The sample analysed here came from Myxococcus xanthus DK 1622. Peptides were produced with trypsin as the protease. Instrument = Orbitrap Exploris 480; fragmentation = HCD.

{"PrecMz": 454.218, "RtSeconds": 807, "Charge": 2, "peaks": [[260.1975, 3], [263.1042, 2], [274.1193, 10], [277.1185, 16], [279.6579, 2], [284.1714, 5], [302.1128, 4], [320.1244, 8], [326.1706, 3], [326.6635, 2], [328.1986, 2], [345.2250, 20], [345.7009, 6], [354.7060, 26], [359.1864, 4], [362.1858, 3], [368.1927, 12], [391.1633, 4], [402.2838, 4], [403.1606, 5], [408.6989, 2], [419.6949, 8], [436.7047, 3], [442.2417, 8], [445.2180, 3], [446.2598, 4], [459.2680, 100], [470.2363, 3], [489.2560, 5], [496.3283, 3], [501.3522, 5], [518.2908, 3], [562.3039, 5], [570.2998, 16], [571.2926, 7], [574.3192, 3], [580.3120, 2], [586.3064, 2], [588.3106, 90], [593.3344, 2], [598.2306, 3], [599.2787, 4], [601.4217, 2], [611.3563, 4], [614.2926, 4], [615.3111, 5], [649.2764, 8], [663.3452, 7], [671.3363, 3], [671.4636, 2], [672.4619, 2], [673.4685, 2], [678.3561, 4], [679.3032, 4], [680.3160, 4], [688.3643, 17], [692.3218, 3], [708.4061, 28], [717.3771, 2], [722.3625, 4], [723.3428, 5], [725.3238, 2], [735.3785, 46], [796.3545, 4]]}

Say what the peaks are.
- internal DF, 263.1042
- internal FE, 277.1185
- b3-H2O, 302.1128
- b3, 320.1244
- y3-NH3, 328.1986
- y3, 345.2250
- y6-H2O 2+, 359.1864
- y6 2+, 368.1927
- internal FEN, 391.1633
- y4-NH3, 442.2417
- y4, 459.2680
- y5-H2O, 570.2998
- y5, 588.3106
- y6, 735.3785

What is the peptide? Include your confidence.
GDFENVAR
Confidence: 98%

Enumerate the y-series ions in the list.
y3, y4, y5 and y6.

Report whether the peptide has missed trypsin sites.
Zero missed sites.

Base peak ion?
m/z 459.2680 is labelled y4, which refers to the last 4 residues (NVAR), charge 1+.